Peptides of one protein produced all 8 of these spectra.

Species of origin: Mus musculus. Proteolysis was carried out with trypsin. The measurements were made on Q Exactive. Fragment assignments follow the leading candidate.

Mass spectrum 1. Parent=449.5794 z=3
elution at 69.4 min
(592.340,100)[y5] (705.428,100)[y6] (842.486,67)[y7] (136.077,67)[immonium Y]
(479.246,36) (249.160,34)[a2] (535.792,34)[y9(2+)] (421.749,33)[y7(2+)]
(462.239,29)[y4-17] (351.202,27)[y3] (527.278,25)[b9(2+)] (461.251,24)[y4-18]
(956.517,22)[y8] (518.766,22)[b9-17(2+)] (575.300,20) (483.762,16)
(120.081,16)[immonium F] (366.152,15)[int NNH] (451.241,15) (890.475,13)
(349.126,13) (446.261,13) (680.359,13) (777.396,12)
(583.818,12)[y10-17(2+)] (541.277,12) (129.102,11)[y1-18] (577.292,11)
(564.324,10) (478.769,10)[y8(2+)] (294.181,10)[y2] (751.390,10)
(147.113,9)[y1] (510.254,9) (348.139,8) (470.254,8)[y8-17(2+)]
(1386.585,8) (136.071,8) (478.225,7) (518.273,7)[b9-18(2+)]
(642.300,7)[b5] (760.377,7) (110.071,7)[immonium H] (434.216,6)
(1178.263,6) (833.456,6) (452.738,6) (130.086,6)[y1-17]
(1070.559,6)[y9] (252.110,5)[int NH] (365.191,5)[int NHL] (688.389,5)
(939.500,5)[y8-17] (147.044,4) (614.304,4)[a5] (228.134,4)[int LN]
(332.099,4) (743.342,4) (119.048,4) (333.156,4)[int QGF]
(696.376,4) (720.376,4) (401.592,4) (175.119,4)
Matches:
1) YLNNHLLQGFK (0.99)

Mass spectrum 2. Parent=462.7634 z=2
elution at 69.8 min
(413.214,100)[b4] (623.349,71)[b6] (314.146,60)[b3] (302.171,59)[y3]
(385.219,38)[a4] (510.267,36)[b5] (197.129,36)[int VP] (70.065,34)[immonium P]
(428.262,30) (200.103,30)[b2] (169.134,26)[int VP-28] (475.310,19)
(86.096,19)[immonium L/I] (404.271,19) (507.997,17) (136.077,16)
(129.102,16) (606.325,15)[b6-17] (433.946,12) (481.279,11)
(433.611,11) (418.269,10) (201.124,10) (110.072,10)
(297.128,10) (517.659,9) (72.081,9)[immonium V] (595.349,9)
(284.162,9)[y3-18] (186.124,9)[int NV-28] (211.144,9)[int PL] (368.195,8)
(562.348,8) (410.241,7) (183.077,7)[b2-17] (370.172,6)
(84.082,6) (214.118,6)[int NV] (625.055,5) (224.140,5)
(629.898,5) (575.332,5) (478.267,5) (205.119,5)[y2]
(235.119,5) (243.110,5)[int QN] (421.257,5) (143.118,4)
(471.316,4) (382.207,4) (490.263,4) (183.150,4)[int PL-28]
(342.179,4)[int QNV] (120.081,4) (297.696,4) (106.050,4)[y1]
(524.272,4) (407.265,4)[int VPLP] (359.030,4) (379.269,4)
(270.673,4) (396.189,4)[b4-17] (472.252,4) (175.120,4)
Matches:
1) AQNVPLPVS (0.99)

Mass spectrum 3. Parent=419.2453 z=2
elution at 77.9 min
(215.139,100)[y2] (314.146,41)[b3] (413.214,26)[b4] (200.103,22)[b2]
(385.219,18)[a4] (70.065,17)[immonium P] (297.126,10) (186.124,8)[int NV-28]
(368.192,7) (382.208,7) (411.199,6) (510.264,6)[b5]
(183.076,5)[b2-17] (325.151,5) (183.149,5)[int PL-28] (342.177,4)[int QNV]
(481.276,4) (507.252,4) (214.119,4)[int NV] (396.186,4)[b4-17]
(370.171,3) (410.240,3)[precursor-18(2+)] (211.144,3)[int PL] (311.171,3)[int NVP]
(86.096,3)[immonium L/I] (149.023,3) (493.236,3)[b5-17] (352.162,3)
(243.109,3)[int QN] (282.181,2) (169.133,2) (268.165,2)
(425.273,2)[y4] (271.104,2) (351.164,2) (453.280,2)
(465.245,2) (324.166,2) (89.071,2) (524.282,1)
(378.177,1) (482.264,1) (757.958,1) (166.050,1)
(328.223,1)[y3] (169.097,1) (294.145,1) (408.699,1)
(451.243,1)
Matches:
1) AQNVPLPV (0.98)

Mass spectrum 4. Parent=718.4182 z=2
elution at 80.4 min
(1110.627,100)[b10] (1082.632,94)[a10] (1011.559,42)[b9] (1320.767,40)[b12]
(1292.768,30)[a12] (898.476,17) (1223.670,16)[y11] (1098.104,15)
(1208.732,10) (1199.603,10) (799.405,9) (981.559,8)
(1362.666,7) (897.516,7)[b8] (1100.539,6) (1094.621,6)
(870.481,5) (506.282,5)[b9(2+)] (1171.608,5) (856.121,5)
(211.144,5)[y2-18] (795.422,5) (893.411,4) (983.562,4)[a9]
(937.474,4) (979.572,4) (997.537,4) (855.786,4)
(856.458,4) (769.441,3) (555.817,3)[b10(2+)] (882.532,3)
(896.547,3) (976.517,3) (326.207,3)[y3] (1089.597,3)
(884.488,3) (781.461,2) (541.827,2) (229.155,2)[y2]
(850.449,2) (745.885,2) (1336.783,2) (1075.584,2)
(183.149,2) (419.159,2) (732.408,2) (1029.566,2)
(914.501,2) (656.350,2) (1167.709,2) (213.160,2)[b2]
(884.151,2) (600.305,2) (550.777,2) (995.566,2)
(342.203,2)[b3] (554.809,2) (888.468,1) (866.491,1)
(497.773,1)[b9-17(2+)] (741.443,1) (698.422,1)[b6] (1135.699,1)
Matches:
1) LVEISRAQNVPLP (0.99)

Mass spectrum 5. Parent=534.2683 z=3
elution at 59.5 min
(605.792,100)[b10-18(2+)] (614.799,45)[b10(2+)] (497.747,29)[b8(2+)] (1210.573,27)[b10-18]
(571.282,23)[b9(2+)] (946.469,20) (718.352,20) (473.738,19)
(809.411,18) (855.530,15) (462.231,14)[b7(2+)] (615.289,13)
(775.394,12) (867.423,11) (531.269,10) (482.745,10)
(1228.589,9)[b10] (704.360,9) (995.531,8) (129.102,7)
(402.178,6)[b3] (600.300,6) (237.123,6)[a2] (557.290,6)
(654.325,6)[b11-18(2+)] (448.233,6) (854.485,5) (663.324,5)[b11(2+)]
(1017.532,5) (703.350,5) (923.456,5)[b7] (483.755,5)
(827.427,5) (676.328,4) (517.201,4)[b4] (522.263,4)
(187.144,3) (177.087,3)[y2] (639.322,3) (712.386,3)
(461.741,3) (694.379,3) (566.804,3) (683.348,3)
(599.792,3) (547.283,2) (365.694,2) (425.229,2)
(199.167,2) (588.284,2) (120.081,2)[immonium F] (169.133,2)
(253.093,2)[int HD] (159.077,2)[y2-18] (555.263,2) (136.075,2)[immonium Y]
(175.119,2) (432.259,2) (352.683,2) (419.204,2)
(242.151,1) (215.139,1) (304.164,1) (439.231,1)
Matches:
1) TYHDLRHAFSPVAS (0.99)

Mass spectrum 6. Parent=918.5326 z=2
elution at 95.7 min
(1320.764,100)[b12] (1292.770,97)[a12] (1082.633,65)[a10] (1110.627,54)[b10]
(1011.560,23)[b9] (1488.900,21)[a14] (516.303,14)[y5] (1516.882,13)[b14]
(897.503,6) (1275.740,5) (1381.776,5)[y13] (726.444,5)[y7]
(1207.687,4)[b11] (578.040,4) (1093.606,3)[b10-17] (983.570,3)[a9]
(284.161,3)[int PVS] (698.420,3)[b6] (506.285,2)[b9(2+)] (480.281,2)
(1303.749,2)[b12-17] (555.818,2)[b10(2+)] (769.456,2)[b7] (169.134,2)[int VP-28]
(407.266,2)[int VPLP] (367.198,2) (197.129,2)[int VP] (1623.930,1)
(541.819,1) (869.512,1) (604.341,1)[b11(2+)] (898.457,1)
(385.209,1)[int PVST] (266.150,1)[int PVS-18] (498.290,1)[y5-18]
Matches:
1) LVEISRAQNVPLPVSTL (0.99)

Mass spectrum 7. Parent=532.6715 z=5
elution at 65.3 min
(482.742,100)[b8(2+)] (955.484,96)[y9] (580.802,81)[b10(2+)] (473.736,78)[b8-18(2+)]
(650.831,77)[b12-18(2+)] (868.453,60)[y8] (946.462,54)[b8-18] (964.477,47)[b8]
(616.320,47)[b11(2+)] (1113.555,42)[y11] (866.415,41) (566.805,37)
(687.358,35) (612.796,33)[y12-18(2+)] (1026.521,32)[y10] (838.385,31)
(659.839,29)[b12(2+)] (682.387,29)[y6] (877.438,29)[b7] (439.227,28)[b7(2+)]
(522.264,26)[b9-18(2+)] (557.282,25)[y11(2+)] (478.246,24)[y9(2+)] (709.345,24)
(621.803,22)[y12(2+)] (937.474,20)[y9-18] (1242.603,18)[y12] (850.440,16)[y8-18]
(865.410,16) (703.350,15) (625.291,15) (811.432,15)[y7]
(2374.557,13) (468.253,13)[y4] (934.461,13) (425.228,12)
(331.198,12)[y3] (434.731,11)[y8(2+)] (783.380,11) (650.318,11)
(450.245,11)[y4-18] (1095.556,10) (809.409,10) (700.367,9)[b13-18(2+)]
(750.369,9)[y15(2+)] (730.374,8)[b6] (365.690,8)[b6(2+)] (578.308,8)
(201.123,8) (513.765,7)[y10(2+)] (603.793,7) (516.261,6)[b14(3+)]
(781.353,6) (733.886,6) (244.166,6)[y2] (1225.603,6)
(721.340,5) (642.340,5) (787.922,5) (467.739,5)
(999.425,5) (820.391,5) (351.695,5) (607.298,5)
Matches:
1) HDLRHAFSPVASVESASGETLHSPK (0.99)

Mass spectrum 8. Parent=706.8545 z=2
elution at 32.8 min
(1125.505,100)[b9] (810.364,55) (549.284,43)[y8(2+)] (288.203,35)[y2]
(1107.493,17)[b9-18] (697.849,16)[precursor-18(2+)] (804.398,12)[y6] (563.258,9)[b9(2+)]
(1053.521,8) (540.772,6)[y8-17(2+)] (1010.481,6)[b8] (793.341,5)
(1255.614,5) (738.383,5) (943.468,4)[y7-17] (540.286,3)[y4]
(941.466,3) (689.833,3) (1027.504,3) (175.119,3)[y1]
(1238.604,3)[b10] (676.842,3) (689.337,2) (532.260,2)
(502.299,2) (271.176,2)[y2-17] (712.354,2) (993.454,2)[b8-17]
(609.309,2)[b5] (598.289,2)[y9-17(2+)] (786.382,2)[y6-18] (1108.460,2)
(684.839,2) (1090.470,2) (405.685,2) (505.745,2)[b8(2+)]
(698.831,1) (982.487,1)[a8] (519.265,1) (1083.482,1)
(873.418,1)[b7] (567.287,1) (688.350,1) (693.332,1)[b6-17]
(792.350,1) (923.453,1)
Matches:
1) LSDHRTYHDLR (0.99)

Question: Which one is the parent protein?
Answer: Alpha-2-HS-glycoprotein (Ahsg, P29699).

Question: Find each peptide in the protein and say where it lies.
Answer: YLNNHLLQGFK (47-57), LVEISRAQNVPLP (182-194), LVEISRAQNVPLPVSTL (182-198), AQNVPLPV (188-195), AQNVPLPVS (188-196), LSDHRTYHDLR (291-301), TYHDLRHAFSPVAS (296-309), HDLRHAFSPVASVESASGETLHSPK (298-322).

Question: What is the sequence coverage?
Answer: The coverage comes to 60 of 345 residues, or 17%.